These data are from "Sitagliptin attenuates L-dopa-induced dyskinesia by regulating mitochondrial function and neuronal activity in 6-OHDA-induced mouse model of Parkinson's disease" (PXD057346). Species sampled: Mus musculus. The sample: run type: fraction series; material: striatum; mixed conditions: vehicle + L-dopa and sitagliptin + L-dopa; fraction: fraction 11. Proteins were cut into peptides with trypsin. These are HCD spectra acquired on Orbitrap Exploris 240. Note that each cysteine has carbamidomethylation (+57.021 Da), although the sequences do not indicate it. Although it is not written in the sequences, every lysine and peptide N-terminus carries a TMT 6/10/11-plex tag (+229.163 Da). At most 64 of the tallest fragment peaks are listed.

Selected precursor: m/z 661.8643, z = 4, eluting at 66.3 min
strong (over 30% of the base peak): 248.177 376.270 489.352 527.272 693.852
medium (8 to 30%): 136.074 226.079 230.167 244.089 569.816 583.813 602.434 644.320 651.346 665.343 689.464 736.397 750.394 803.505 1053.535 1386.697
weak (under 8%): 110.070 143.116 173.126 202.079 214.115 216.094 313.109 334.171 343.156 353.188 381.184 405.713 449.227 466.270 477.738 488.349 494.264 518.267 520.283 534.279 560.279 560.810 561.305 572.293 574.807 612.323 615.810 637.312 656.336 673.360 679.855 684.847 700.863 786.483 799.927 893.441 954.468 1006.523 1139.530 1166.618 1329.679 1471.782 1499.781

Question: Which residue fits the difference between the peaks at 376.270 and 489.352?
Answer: The distance between the peaks is 113.082, which fits the residue mass of leucine or isoleucine (L/I), 113.084.

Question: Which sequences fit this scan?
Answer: VGSHITGGDIYGIVNENSLIK
Certainty: high

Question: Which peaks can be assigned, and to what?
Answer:
489.352 y2
693.852 b12^2
376.270 y1
527.272 b9^2
602.434 y3
750.394 b13^2
583.813 b10^2
689.464 y4
136.074 imm Y
1386.697 b12
1053.535 b9
665.343 b11^2
230.167 whole tag
244.089 int NE
803.505 y5
226.079 int NE-18
110.070 imm H
1166.618 b10
214.115 int VN
799.927 b14^2
684.847 b12-18^2
518.267 b9-18^2
1499.781 b13
202.079 int NS
1329.679 b11
574.807 b10-18^2
216.094 int TGG
786.483 y5-17
656.336 b11-18^2
334.171 int IYG
1471.782 a13
343.156 int VNE

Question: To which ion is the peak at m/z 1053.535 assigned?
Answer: The ion b9 gives the peak at m/z 1053.535; it corresponds to the first 9 residues (VGSHITGGD), charge 1+.

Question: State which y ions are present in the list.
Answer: y1, y2, y3, y4 and y5.

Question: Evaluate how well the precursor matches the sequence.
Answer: Theory gives m/z 661.8732; the error is then -13.5 ppm.